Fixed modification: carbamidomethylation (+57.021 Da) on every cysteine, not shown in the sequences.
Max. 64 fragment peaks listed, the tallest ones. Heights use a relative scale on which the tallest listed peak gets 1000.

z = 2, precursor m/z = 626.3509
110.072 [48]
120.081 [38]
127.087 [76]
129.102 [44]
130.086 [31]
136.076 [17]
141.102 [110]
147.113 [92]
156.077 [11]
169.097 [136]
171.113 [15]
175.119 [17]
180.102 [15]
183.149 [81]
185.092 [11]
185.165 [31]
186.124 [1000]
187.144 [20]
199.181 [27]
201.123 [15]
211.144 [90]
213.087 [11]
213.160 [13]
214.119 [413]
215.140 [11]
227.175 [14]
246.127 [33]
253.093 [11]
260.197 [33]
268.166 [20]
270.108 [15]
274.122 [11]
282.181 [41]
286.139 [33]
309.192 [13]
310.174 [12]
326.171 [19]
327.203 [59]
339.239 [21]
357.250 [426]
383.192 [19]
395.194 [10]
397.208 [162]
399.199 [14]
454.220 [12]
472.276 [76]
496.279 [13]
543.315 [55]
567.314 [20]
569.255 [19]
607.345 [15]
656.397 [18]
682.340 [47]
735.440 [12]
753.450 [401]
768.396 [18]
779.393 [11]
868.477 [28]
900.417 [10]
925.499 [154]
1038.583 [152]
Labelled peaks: y(1)-H2O+ at 129.102, y(1)-NH3+ at 130.086, y(1)+ at 147.113, IG internal at 171.113, PL-CO internal at 183.149, DP-CO internal at 185.092, VI-CO internal at 185.165, a(2)+ at 186.124, PL internal at 211.144, DP internal at 213.087, VI internal at 213.160, b(2)+ at 214.119, y(2)+ at 260.197, GDP internal at 270.108, PLA internal at 282.181, IGD internal at 286.139, b(3)-H2O+ at 309.192, b(3)-NH3+ at 310.174, DPL internal at 326.171, b(3)+ at 327.203, y(3)-H2O+ at 339.239, y(3)+ at 357.250, IGDP internal at 383.192, DPLA internal at 397.208, y(4)+ at 472.276, y(5)+ at 543.315, PLADPL internal at 607.345, y(6)+ at 656.397, y(7)-H2O+ at 735.440, y(7)+ at 753.450, y(8)+ at 868.477, y(9)+ at 925.499, y(10)+ at 1038.583
Leading candidate: NVIGDPLADPLK, 0.99
Mods: none
Chemical formula: C56H94N14O18
Calculated monoisotopic mass: 1250.6871 Da
Mass error: +0.2 ppm
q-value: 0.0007
Observed mass: 1250.687 Da
Residues the ladder does not order: N1-V2

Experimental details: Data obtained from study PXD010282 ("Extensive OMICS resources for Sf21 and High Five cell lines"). Organisms in this study: Spodoptera frugiperda and Trichoplusia ni. The enzyme used for digestion was trypsin. Fragment m/z values are singly charged equivalents where a charge could be assigned, and as recorded otherwise.